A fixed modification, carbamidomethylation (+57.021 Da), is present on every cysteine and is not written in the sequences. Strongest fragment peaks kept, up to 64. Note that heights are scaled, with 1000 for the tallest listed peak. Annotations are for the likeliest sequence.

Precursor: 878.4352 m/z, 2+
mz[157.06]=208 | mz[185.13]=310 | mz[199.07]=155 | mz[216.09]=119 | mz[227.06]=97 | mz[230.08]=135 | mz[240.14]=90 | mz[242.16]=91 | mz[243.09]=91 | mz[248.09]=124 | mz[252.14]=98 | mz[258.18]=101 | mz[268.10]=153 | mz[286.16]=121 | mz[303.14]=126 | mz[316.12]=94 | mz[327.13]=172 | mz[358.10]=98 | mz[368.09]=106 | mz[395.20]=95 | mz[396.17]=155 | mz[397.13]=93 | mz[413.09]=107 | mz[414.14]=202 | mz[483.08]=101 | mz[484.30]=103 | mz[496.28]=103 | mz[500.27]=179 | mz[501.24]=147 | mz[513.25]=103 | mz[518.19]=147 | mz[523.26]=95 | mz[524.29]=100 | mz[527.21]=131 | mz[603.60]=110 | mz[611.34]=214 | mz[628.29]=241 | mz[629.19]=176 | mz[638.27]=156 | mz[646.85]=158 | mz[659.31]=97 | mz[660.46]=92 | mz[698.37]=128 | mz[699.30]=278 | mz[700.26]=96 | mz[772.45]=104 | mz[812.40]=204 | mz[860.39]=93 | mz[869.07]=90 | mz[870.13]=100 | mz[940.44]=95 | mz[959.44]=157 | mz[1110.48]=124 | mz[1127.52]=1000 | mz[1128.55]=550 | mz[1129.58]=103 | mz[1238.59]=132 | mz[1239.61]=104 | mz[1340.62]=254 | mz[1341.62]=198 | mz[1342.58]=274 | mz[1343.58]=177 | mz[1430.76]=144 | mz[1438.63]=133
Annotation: a2 157.06, b2 185.13, a3 258.18, b3-H2O 268.10, b3 286.16, y3-H2O 395.20, b4-H2O or y3-NH3 396.17, y3 413.09, b4 414.14, b5-H2O 483.08, y4 527.21, y5 628.29, a7 698.37, y6 699.30, y6 isotope 700.26, y7 812.40, y8 959.44, b11-H2O or y10-NH3 1110.48, y10 1127.52, y11-NH3 1238.59, y11-NH3 isotope 1239.61, y12 1342.58
Proposed sequence: SPTQSQPAFLATNEEK[+8.0142] (confident)
Elemental formula: C69[13C]6H118N18[15N]2O28; Calculated mass: 1754.8566 Da; Precursor error: -0.5 ppm; Share of listed intensity explained: 44%; Order taken from the database: S1-P2, S5-Q6, P7-A8, E14-K16

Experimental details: In terms of species, the sample is from Homo sapiens. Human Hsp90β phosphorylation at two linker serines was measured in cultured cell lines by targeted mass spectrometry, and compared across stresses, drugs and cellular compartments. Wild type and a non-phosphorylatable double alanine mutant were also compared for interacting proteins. Data were collected on Orbitrap Fusion. The fragment scans are low resolution (about ±0.5 m/z).